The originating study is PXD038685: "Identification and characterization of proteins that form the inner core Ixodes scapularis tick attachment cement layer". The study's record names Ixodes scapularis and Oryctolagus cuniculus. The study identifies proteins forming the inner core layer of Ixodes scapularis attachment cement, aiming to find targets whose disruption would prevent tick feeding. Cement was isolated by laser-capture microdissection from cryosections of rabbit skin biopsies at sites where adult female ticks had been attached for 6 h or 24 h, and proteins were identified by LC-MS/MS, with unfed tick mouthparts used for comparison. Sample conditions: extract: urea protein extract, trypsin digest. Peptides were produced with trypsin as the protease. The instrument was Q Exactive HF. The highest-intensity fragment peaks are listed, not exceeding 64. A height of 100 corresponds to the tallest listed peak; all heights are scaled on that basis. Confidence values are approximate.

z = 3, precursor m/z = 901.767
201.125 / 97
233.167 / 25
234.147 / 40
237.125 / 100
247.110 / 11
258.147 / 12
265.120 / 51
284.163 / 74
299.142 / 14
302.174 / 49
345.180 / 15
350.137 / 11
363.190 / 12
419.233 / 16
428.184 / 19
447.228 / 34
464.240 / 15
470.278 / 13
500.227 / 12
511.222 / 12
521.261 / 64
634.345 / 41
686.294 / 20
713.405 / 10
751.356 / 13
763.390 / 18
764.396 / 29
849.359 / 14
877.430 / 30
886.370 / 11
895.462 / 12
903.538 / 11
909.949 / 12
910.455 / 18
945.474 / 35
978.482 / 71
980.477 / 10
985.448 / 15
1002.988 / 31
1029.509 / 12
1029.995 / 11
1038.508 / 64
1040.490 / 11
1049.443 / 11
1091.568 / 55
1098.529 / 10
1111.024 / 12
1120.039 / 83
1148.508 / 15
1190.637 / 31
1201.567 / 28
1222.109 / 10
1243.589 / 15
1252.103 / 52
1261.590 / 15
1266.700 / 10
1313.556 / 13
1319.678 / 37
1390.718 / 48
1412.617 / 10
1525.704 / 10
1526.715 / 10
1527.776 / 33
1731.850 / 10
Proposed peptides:
* TVTYYADASGFHAEVITNELGTESK [high]
Calculated mass: 2702.2712 Da | Explained intensity: 79% | Backbone bonds with an ion: 20 of 24 | Protein's organism: Ixodes scapularis | Neutral mass: 2702.279 Da | Order not shown by the fragments: T1-V2, S9-F11, S24-K25
Identified fragments:
201.125  b2
234.147  y2
237.125  int(TY-CO)
247.110  int(TY-H2O)
265.120  int(TY)
284.163  b3-H2O
302.174  b3
345.180  y3-H2O
350.137  int(YAD)
363.190  y3
428.184  int(TYY)
447.228  b4-H2O
464.240  y4
521.261  y5
634.345  y6
763.390  y7
764.396  y14 2+
877.430  y8
909.949  y17 2+
910.455  y17 2+ isotope
945.474  y18 2+
978.482  y9
1002.988  y19 2+
1029.509  y20-H2O 2+
1029.995  y20-NH3 2+
1038.508  y20 2+
1091.568  y10
1111.024  y21-H2O 2+
1120.039  y21 2+
1190.637  y11
1201.567  y22 2+
1243.589  y23-NH3 2+
1252.103  y23 2+
1319.678  y12
1390.718  y13
1527.776  y14